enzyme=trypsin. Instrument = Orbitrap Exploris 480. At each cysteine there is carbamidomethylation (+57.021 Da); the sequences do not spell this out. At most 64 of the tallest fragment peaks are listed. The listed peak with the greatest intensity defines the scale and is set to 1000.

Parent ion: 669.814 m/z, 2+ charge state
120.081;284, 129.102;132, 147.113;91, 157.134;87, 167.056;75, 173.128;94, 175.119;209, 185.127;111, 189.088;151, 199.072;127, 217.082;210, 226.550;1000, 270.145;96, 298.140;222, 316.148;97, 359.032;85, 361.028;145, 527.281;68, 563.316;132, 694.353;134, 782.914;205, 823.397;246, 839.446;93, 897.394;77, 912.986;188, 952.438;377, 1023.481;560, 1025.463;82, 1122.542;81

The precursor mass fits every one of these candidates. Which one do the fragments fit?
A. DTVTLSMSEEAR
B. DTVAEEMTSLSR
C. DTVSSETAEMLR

B, that is, DTVAEEMTSLSR. Compare the matched b and y ions: 5 for A, 9 for B and 5 for C.

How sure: near certain
Interpreted peaks: 175.119 (y1 +R), 563.316 (y5), 694.353 (y6 +M), 823.397 (y7 +E), 952.438 (y8 +E), 1023.481 (y9 +A), 1122.542 (y10 +V), 217.082 (b2 +DT), 316.148 (b3 +V), 199.072 (b2-H2O), 298.140 (b3-H2O), 189.088 (a2)